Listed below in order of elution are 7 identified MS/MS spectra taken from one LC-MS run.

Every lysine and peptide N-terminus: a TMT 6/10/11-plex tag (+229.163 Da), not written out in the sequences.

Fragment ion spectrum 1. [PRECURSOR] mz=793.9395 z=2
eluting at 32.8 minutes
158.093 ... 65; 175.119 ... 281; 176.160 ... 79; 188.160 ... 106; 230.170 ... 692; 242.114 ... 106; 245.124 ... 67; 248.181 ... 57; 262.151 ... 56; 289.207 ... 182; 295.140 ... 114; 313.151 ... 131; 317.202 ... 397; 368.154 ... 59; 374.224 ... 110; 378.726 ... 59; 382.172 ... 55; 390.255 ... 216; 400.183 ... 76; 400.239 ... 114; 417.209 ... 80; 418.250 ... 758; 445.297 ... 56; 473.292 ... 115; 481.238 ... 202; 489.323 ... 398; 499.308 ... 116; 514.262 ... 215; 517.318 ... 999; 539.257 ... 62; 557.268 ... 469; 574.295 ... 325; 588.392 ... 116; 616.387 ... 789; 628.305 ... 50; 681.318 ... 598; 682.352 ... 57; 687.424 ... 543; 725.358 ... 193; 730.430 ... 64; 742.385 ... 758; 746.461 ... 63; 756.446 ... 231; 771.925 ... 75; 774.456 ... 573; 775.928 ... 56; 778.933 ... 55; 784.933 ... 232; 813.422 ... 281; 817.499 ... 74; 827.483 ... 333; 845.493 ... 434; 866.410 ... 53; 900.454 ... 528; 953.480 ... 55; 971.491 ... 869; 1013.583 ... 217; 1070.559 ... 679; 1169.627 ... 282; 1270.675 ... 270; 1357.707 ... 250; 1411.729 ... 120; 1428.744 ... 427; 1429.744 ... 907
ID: STVVASAPAPGSASR
Estimated probability: 99%
Runners-up: n/a
Mods: only the fixed ones
Calculated mass: 1585.8627 Da
Residues the ladder does not order: P8-A9, P10-A13
Ion assignments: 175.119 [y1] | 262.151 [y2] | 574.295 [y6] | 742.385 [y8] | 813.422 [y9] | 900.454 [y10] | 971.491 [y11] | 1070.559 [y12] | 1169.627 [y13] | 1270.675 [y14] | 317.202 [b1] | 418.250 [b2] | 517.318 [b3] | 616.387 [b4] | 687.424 [b5] | 774.456 [b6] | 845.493 [b7] | 1013.583 [b9] | 158.093 [y1-NH3] | 245.124 [y2-NH3] | 557.268 [y6-NH3] | 628.305 [y7-NH3] | 725.358 [y8-NH3] | 953.480 [y11-H2O] | 400.239 [b2-H2O] | 499.308 [b3-H2O] | 756.446 [b6-H2O] | 827.483 [b7-H2O] | 289.207 [a1] | 390.255 [a2] | 489.323 [a3] | 588.392 [a4] | 746.461 [a6] | 817.499 [a7] | 784.933 [p-H2O 2+] | 242.114 [PGS internal] | 313.151 [APGS internal] | 400.183 [PGSAS internal] | 481.238 [PAPGSA internal] | 230.170 [cleaved tag]

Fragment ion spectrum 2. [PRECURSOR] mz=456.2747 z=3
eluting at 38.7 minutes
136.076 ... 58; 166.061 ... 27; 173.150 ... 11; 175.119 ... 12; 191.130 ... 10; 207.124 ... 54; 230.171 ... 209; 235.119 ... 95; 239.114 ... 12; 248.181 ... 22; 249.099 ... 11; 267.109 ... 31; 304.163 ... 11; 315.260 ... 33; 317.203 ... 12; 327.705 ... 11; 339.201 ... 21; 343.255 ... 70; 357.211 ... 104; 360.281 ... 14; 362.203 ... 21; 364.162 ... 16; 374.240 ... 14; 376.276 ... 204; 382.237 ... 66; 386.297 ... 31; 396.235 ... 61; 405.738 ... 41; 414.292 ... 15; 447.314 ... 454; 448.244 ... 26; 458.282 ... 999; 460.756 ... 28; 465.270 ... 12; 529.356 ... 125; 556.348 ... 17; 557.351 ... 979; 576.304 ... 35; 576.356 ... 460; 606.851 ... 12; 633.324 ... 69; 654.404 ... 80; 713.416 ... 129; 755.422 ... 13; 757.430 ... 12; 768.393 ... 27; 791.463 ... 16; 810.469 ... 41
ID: LDVPHEAK
Estimated probability: 99%
Runners-up: n/a
Mods: only the fixed ones
Calculated mass: 1365.8022 Da
Residues the ladder does not order: none
Ion assignments: 376.276 [y1] | 447.314 [y2] | 576.356 [y3] | 713.416 [y4] | 357.211 [y4 2+] | 810.469 [y5] | 405.738 [y5 2+] | 343.255 [b1] | 458.282 [b2] | 557.351 [b3] | 654.404 [b4] | 791.463 [b5] | 396.235 [b5 2+] | 460.756 [b6 2+] | 315.260 [a1] | 529.356 [a3] | 207.124 [PH-CO internal] | 235.119 [PH internal] | 239.114 [HE-CO internal] | 249.099 [HE-H2O internal] | 267.109 [HE internal] | 364.162 [PHE internal] | 230.171 [cleaved tag]

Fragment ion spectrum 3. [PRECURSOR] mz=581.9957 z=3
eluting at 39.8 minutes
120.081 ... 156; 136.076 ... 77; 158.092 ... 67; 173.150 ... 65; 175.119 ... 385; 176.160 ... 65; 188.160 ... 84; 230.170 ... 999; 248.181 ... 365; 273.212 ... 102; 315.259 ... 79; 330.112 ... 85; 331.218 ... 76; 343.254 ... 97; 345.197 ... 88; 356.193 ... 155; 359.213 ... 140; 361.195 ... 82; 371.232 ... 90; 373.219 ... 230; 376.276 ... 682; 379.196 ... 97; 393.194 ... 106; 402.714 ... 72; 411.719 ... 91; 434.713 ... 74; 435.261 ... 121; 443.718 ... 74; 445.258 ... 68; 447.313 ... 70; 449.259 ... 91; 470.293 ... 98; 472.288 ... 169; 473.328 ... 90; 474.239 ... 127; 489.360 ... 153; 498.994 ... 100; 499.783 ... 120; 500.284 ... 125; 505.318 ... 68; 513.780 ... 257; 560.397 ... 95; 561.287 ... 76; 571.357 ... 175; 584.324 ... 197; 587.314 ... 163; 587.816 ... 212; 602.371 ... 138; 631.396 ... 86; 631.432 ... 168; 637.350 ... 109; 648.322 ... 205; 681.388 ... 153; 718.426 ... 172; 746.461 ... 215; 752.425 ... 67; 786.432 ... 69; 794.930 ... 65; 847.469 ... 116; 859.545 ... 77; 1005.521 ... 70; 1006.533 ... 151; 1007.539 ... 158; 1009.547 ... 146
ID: RTPGGAQEFVVPTR
Estimated probability: 90%
Runners-up: n/a
Mods: only the fixed ones
Calculated mass: 1742.9631 Da
Residues the ladder does not order: R1-Q7, P12-T13
Ion assignments: 175.119 [y1] | 373.219 [y3] | 472.288 [y4] | 571.357 [y5] | 718.426 [y6] | 847.469 [y7] | 449.259 [b7 2+] | 513.780 [b8 2+] | 587.314 [b9 2+] | 158.092 [y1-NH3] | 356.193 [y3-NH3] | 470.293 [b2-NH3] | 681.388 [b5-NH3] | 752.425 [b6-NH3] | 120.081 [immonium F] | 230.170 [cleaved tag] | 587.816 [b9 2+ 13C]

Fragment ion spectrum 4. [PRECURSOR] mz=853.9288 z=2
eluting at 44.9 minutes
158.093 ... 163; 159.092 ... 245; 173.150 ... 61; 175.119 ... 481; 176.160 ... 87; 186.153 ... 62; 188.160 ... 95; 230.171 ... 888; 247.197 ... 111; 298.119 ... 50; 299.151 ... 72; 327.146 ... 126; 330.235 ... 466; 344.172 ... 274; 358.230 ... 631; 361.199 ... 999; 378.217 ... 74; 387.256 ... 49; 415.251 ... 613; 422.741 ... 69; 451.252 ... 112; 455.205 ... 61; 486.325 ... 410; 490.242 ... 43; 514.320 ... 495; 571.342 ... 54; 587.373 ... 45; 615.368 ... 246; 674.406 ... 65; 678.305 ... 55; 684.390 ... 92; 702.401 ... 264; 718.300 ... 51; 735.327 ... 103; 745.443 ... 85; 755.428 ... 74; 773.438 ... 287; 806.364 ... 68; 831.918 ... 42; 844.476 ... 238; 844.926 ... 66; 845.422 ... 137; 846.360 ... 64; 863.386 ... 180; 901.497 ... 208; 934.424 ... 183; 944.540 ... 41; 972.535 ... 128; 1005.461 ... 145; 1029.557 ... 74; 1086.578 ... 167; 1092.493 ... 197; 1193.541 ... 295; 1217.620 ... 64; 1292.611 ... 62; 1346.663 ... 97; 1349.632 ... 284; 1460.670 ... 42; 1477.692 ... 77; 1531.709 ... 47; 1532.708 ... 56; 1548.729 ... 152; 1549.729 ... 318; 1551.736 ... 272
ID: QGVTSAAGAGGMEWR
Estimated probability: 99%
Runners-up: n/a
Mods: only the fixed ones
Calculated mass: 1705.8409 Da
Residues the ladder does not order: none
Ion assignments: 175.119 [y1] | 361.199 [y2] | 490.242 [y3] | 678.305 [y5] | 735.327 [y6] | 806.364 [y7] | 863.386 [y8] | 934.424 [y9] | 1005.461 [y10] | 1092.493 [y11] | 1193.541 [y12] | 1292.611 [y13] | 1349.632 [y14] | 358.230 [b1] | 415.251 [b2] | 514.320 [b3] | 615.368 [b4] | 702.401 [b5] | 773.438 [b6] | 844.476 [b7] | 901.497 [b8] | 972.535 [b9] | 1029.557 [b10] | 1086.578 [b11] | 1217.620 [b12] | 1346.663 [b13] | 158.093 [y1-NH3] | 344.172 [y2-NH3] | 718.300 [y6-NH3] | 846.360 [y8-NH3] | 684.390 [b5-H2O] | 755.428 [b6-H2O] | 330.235 [a1] | 387.256 [a2] | 486.325 [a3] | 587.373 [a4] | 674.406 [a5] | 745.443 [a6] | 944.540 [a9] | 844.926 [p-H2O 2+] | 845.422 [p-NH3 2+] | 159.092 [immonium W] | 230.171 [cleaved tag]

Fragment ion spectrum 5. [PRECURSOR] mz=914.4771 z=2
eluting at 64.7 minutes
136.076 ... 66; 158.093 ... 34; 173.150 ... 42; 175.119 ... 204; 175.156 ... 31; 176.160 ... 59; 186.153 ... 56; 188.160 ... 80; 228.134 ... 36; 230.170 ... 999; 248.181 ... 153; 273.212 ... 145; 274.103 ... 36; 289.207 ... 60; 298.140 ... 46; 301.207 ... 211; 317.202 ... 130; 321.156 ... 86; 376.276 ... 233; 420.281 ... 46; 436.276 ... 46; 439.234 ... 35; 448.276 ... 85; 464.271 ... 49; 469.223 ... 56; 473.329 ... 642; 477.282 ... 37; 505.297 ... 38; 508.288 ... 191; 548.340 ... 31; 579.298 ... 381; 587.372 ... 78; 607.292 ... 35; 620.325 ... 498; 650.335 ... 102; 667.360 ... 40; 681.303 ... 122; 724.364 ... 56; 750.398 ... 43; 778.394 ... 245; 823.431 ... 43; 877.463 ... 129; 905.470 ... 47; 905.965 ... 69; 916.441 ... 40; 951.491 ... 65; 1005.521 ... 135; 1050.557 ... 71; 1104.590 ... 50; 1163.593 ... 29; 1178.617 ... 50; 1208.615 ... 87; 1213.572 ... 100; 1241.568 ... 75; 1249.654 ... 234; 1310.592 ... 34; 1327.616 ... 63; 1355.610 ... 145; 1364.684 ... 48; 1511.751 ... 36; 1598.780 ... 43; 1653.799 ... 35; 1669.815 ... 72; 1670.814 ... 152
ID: SFDAQVQVSEGLYR
Estimated probability: 99%
Runners-up: n/a
Mods: only the fixed ones
Calculated mass: 1826.9366 Da
Residues the ladder does not order: S9-E10, G11-Y13
Ion assignments: 175.119 [y1] | 508.288 [y4] | 724.364 [y6] | 823.431 [y7] | 951.491 [y8] | 1050.557 [y9] | 1178.617 [y10] | 1249.654 [y11] | 1364.684 [y12] | 1511.751 [y13] | 317.202 [b1] | 464.271 [b2] | 579.298 [b3] | 650.335 [b4] | 778.394 [b5] | 877.463 [b6] | 1005.521 [b7] | 1104.590 [b8] | 158.093 [y1-NH3] | 321.156 [y2-NH3] | 289.207 [a1] | 436.276 [a2] | 750.398 [a5] | 905.470 [p-H2O 2+] | 905.965 [p-NH3 2+] | 274.103 [SEG internal] | 136.076 [immonium Y] | 230.170 [cleaved tag]

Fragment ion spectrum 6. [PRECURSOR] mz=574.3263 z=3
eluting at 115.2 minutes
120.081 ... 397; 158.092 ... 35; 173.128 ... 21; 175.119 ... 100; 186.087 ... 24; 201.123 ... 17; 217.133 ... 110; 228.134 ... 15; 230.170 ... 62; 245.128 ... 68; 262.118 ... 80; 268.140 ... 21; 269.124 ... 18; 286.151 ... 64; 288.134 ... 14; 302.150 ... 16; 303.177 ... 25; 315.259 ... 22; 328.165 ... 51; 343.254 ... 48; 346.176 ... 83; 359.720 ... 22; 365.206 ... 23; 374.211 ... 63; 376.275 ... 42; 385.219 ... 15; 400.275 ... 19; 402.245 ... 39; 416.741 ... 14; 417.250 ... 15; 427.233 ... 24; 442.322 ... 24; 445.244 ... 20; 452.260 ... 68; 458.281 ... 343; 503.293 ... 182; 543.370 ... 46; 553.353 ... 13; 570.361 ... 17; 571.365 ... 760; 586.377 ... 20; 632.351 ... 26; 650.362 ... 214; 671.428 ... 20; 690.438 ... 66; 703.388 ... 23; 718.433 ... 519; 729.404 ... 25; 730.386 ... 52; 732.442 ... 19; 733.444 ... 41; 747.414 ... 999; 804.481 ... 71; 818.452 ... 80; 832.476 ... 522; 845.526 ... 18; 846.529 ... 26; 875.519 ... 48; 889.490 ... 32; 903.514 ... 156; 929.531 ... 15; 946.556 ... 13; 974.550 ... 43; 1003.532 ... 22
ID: LDLFNAAPFTVQR
Estimated probability: 99%
Runners-up: n/a
Mods: only the fixed ones
Calculated mass: 1719.9511 Da
Residues the ladder does not order: none
Ion assignments: 175.119 [y1] | 303.177 [y2] | 402.245 [y3] | 503.293 [y4] | 650.362 [y5] | 747.414 [y6] | 374.211 [y6 2+] | 818.452 [y7] | 889.490 [y8] | 445.244 [y8 2+] | 1003.532 [y9] | 632.351 [y11 2+] | 343.254 [b1] | 458.281 [b2] | 571.365 [b3] | 718.433 [b4] | 832.476 [b5] | 903.514 [b6] | 974.550 [b7] | 158.092 [y1-NH3] | 286.151 [y2-NH3] | 385.219 [y3-NH3] | 729.404 [y6-H2O] | 730.386 [y6-NH3] | 365.206 [y6-H2O 2+] | 553.353 [b3-H2O] | 315.259 [a1] | 543.370 [a3] | 690.438 [a4] | 804.481 [a5] | 875.519 [a6] | 946.556 [a7] | 173.128 [TV-CO internal] | 186.087 [NA internal] | 201.123 [TV internal] | 217.133 [PF-CO internal] | 228.134 [VQ internal] | 245.128 [PF internal] | 262.118 [FN internal] | 328.165 [PFT-H2O internal] | 346.176 [PFT internal] | 120.081 [immonium F] | 230.170 [cleaved tag]

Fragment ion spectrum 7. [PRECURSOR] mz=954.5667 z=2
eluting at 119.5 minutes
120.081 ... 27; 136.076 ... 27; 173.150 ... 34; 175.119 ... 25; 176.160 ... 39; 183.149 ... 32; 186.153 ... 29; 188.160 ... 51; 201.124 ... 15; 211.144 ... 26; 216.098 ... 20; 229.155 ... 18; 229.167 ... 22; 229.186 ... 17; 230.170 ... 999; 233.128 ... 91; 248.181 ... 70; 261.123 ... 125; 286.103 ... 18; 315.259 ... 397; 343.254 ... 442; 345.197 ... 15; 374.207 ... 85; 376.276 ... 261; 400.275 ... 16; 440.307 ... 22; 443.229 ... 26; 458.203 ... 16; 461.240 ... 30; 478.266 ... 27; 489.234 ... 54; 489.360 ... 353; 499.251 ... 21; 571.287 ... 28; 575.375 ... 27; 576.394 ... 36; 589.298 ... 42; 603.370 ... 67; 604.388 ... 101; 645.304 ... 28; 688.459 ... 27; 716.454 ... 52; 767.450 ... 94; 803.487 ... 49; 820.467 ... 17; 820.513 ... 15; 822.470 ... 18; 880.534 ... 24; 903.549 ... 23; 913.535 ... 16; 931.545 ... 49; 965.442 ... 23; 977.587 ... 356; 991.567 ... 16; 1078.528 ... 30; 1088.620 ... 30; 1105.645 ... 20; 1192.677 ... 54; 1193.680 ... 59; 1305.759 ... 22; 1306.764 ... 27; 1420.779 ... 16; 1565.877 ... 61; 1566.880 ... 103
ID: IPYLSQPLYDLK
Estimated probability: 99%
Runners-up: n/a
Mods: only the fixed ones
Calculated mass: 1907.1174 Da
Residues the ladder does not order: none
Ion assignments: 376.276 [y1] | 489.360 [y2] | 604.388 [y3] | 767.450 [y4] | 880.534 [y5] | 977.587 [y6] | 1105.645 [y7] | 1192.677 [y8] | 1305.759 [y9] | 1565.877 [y11] | 343.254 [b1] | 440.307 [b2] | 603.370 [b3] | 716.454 [b4] | 803.487 [b5] | 931.545 [b6] | 1088.620 [y7-NH3] | 913.535 [b6-H2O] | 315.259 [a1] | 575.375 [a3] | 688.459 [a4] | 903.549 [a6] | 183.149 [PL-CO internal] | 201.124 [LS internal] | 211.144 [PL internal] | 216.098 [SQ internal] | 233.128 [PY-CO internal] | 261.123 [PY internal] | 374.207 [PYL internal] | 461.240 [PYLS internal] | 489.234 [PLYD internal] | 589.298 [PYLSQ internal] | 136.076 [immonium Y] | 230.170 [cleaved tag] | 1193.680 [y8 13C] | 1306.764 [y9 13C] | 1566.880 [y11 13C]

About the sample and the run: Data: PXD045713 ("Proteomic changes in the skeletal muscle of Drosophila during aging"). This one is from Drosophila melanogaster. Conditions of this sample: run type: fraction series; strain: w1118; material: thorax (skeletal muscle), male; mixed conditions: age 1 week and 8 weeks; fraction: 15. The protein sample was treated with trypsin for digestion. MS instrument: Orbitrap Fusion | fragmentation: HCD.